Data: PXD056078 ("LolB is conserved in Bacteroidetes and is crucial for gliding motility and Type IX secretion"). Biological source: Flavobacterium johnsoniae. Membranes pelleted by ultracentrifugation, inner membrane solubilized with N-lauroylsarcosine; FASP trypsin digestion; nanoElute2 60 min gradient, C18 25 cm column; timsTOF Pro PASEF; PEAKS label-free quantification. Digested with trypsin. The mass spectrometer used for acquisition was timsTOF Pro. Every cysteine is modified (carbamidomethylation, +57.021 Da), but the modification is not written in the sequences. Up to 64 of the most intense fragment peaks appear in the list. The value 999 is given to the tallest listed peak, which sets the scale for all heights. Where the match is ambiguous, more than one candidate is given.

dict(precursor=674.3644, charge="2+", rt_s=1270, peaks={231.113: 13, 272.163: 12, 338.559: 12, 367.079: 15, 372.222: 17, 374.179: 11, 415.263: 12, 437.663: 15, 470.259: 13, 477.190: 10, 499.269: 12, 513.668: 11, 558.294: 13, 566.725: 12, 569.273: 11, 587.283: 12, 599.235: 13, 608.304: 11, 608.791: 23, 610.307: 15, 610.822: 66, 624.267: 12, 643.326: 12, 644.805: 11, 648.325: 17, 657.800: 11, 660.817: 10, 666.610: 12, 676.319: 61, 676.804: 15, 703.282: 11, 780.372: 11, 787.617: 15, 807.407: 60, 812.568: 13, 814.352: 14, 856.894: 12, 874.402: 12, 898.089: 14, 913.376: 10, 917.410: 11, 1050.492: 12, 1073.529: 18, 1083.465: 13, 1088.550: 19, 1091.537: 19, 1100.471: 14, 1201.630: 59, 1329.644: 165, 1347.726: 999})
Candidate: KKGTGESVWDIK [high, 90%]
Mods: none | Elemental formula: C60H98N16O19 | Monoisotopic mass: 1346.7194 Da | Precursor error: -3.8 ppm | Intensity explained: 57% | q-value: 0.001 | Order not fixed by the main ion series: G3-T4, G5-D10
Annotation: b4 (415.263) | y10-H2O (1073.529) | b10 (1088.550) | y10 (1091.537) | b11 (1201.630) | precursor (1347.726)